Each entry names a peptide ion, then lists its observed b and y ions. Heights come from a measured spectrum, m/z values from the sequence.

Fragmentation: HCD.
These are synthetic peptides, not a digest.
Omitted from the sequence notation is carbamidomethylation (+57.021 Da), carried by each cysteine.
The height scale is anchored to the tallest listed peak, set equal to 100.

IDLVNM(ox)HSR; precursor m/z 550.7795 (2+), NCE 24
175.119 8 y1
229.118 23 b2
262.151 13 y2
330.648 5 y5^2
342.202 36 b3
380.182 13 y6^2
399.210 10 y3
436.724 100 y7^2
441.271 5 b4
494.237 46 y8^2
546.245 8 y4
660.288 62 y5
759.357 31 y6
839.408 5 b7
872.441 15 y7
987.468 15 y8

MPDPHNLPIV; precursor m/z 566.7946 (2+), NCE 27
118.086 14 y1
229.101 3 b2
231.170 6 y2
328.223 53 y3
344.127 8 b3
346.645 5 b6^2
403.187 46 b7^2
441.307 5 y4
451.713 97 b8^2
501.274 21 y9^2
508.255 42 b9^2
578.239 5 b5
692.282 11 b6
789.462 13 y7
805.366 100 b7
902.419 3 b8
904.489 3 y8
1001.541 19 y9
1015.503 20 b9

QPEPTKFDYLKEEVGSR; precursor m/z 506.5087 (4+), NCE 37
175.119 20 y1
209.624 3 y4^2
226.119 5 b2
262.151 7 y2
319.172 70 y3
341.182 3 b6^2
355.161 2 b3
402.714 28 y7^2
418.241 54 y4
459.256 11 y8^2
490.924 3 y12^3
524.607 2 y13^3
540.788 19 y9^2
547.283 56 y5
553.262 9 b5
556.958 7 y14^3
587.961 2 b15^3
598.301 21 y10^2
671.836 28 y11^2
676.326 100 y6
735.883 11 y12^2
786.407 14 y13^2
804.421 53 y7
834.933 1 y14^2
881.438 4 b15^2
899.455 3 y15^2
917.505 15 y8
1080.568 7 y9
1195.595 6 y10
1342.664 4 y11

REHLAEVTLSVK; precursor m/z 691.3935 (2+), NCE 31
147.113 100 y1
246.181 56 y2
286.151 12 b2
333.213 70 y3
368.690 40 b6^2
418.225 58 b7^2
423.210 10 b3
446.297 24 y4
468.749 98 b8^2
525.291 24 b9^2
536.294 14 b4
548.822 4 y10^2
568.807 52 b10^2
607.331 18 b5
646.413 14 y6
736.374 54 b6
775.456 4 y7
835.442 50 b7
846.493 10 y8
936.490 48 b8
959.577 4 y9
1049.574 48 b9
1096.636 8 y10
1136.606 58 b10
1225.679 6 y11
1235.674 56 b11

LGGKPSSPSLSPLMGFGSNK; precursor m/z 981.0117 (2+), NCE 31
147.113 10 y1
171.113 11 b2
228.134 9 b3
261.156 16 y2
348.188 11 y3
356.229 45 b4
405.209 36 y4
453.282 13 b5
540.314 15 b6
552.278 22 y5
609.299 60 y6
627.346 37 b7
667.842 4 y13^2
711.358 4 y14^2
740.340 30 y7
803.401 13 y16^2
811.431 6 b9
853.424 4 y8
867.448 8 y17^2
895.959 6 y18^2
924.515 16 b10
950.476 97 y9
1011.547 18 b11
1037.508 48 y10
1150.593 12 y11
1221.684 5 b13
1237.625 8 y12
1334.677 81 y13
1352.724 7 b14
1409.746 4 b15
1421.709 15 y14
1508.741 12 y15
1556.814 6 b16
1605.794 100 y16

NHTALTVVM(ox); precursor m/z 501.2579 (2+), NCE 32
166.053 100 y1
252.109 19 b2
265.122 46 y2
353.157 9 b3
364.190 1 y3
424.194 13 b4
537.278 16 b5
638.326 19 b6
737.394 14 b7
836.462 7 b8